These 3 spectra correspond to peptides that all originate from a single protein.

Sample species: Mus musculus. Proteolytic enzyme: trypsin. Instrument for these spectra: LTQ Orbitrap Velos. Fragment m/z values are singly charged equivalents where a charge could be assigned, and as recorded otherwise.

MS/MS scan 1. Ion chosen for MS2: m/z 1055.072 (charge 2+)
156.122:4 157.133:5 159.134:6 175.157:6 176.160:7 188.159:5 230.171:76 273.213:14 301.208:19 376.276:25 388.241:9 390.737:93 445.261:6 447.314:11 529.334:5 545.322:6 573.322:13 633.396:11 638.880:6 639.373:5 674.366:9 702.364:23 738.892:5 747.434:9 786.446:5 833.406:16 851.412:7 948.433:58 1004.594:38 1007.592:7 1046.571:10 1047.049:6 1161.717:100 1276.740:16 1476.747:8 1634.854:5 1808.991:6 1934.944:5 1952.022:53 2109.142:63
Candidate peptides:
1. [+229.1629]-ASGQEMN[+0.9840]GK[+229.1629]NWAK[+229.1629] (99%)
Labelled peaks: 230.171 whole tag, 273.213 a1, 301.208 b1, 376.276 y1, 388.241 b2, 445.261 b3, 447.314 y2, 529.334 internal GK[+229.1629]N, 545.322 a4, 573.322 b4, 633.396 y3, 638.880 y7²⁺, 674.366 a5, 702.364 b5, 738.892 b10²⁺, 747.434 y4, 833.406 b6, 948.433 b7, 1046.571 precursor-NH3²⁺, 1161.717 y6, 1276.740 y7, 1476.747 b10, 2109.142 precursor

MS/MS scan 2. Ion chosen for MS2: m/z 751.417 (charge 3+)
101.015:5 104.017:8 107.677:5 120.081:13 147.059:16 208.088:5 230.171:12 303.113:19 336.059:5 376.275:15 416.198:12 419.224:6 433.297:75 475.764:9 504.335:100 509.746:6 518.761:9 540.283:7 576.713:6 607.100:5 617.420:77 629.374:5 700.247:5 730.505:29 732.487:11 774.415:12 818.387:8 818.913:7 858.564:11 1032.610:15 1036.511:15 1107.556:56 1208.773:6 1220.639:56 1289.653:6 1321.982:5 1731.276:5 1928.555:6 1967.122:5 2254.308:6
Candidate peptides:
1. SK[+229.1629]EEAFDAIC[+71.0371]QLIAGK[+229.1629] (99%)
Labelled peaks: 120.081 immonium F, 230.171 whole tag, 303.113 internal C[+71.0371]Q, 376.275 y1, 416.198 internal IC[+71.0371]Q, 433.297 y2, 504.335 y3, 518.761 b7²⁺, 617.420 y4, 730.505 y5, 774.415 b5, 858.564 y6, 1032.610 y7, 1036.511 b7, 1107.556 b8, 1220.639 b9

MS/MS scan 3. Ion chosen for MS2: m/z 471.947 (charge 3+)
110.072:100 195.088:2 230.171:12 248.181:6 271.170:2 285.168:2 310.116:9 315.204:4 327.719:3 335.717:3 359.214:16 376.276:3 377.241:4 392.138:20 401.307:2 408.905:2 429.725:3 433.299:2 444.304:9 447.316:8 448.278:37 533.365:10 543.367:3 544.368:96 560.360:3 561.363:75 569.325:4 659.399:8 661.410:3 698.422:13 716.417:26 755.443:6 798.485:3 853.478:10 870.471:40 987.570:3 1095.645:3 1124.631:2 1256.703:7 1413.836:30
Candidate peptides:
1. [+229.1629]-FAIHGDPK[+229.1629]A (99%)
Labelled peaks: 110.072 immonium H, 195.088 internal HG, 230.171 whole tag, 310.116 internal HGD, 377.241 b1, 447.316 y2, 448.278 b2, 533.365 a3, 544.368 y3, 561.363 b3, 659.399 y4, 698.422 b4, 716.417 y5, 755.443 b5, 853.478 y6, 870.471 b6, 1413.836 precursor

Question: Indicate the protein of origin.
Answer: Tubulin polymerization-promoting protein family member 3 (Tppp3, Q9CRB6).

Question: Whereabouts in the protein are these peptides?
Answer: FAIHGDPKA (17-25), ASGQEMNGKNWAK (25-37), SKEEAFDAICQLIAGK (91-106).

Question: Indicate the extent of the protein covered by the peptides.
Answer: The sequence coverage is 37 of 176 residues, equal to 21%.